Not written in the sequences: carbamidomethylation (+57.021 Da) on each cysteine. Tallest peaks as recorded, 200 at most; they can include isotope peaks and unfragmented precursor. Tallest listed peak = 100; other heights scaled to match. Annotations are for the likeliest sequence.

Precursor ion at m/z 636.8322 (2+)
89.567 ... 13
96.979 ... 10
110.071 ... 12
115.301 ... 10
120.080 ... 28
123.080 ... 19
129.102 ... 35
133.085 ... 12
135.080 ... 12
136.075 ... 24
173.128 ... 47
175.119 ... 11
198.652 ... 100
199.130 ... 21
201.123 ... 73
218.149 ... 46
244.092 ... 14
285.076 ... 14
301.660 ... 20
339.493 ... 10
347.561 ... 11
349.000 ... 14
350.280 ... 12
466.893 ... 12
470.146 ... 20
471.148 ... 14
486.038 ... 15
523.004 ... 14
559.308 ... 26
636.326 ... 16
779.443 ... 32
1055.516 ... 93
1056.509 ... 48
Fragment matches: no assignments
Top hit: not identified

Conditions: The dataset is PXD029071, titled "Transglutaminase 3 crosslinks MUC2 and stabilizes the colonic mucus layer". The analysed material came from Mus musculus. Protease for the digest: trypsin. Spectrometer: Q Exactive HF.